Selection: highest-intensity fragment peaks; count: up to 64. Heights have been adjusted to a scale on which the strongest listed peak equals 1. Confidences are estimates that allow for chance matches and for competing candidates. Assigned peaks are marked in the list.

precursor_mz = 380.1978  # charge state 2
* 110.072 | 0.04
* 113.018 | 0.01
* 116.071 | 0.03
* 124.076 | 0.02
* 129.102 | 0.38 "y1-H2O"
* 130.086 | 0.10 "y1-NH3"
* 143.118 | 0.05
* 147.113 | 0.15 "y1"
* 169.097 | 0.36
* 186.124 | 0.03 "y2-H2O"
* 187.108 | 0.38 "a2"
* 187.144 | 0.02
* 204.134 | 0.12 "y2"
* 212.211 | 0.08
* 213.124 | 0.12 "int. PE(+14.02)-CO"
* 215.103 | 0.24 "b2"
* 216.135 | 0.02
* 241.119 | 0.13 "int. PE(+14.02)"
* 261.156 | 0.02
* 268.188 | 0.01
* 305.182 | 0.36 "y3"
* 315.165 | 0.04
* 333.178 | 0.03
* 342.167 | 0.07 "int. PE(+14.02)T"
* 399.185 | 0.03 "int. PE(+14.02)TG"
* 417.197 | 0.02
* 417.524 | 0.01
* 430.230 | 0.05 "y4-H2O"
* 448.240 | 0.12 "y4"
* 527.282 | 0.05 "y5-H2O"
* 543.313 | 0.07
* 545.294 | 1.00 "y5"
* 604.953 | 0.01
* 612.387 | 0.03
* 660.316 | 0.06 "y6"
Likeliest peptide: VDPE(+14.02)TGK (0.90)
Chemical formula: C32H54N8O13
Theoretical neutral mass: 758.3810 Da
Mass error: +0.0 ppm
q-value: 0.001
From protein: DNA-directed RNA polymerase subunit beta (rpoB, P37870)
Protein positions: 550-556
Protein's organism: Bacillus subtilis
Residues whose order the peaks leave open: none

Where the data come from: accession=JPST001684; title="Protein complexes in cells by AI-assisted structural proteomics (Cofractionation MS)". Species of origin: Bacillus subtilis subsp. subtilis str. 168. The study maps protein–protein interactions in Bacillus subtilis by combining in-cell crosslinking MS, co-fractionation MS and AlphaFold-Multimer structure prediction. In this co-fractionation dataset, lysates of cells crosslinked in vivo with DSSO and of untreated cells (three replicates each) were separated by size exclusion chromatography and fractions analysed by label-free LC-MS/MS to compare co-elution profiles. The sample: strain: 168. The protease here was trypsin. MS used: Q Exactive.